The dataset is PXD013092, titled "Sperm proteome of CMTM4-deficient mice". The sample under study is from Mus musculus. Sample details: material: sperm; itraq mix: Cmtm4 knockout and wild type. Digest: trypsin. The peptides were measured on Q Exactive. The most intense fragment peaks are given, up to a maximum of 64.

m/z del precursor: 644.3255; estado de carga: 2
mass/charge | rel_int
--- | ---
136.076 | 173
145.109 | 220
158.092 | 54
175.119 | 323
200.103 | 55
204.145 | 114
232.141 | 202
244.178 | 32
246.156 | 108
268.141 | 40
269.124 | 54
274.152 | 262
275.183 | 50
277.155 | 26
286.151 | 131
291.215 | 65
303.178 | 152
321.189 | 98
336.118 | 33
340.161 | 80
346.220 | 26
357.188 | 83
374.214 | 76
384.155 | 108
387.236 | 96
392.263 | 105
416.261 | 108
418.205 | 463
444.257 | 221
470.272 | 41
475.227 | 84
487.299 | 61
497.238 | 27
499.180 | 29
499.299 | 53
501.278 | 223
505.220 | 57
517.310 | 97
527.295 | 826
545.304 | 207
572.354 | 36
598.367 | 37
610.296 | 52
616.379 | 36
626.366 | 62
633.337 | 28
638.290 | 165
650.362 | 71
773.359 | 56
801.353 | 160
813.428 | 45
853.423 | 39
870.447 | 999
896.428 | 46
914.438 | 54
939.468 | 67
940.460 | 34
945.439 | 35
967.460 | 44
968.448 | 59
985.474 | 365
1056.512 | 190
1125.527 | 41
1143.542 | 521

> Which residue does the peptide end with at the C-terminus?
Arginine, symbol R.

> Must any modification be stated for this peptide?
Yes, it is modified: an iTRAQ 4-plex tag on the N-terminus and deamidation on N3.

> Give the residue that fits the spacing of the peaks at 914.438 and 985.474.
gap=71.036; residue=alanine (A); residue mass=71.037

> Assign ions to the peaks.
y1 +R 175.119, y3 +AQ 374.214, y4 +L 487.299, y5 +Y 650.362, y6 +Y 813.428, y7 +G 870.447, y9 +AN[Deamidated] 1056.512, b1 +[iTRAQ4plex]-S 232.141, b2 +A 303.178, b3 +N[Deamidated] 418.205, b4 +G 475.227, b5 +Y 638.290, b6 +Y 801.353, b7 +L 914.438, b8 +A 985.474, y1-17 158.092, y2-17 286.151, y3-17 357.188, y4-17 470.272, y5-17 633.337, y7-17 853.423, b7-18 896.428, b8-18 967.460, b8-17 968.448, a1 204.145, a2 275.183, a5 610.296, a6 773.359, internal-AQ 200.103, internal-YL 277.155, internal-N[Deamidated]GY 336.118, internal-GYY 384.155, internal-GYYL 497.238, internal-N[Deamidated]GYY 499.180, immonium Y 136.076, whole tag 145.109

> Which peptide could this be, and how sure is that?
[iTRAQ4plex]-SAN[Deamidated]GYYLAQR (firm, 99%)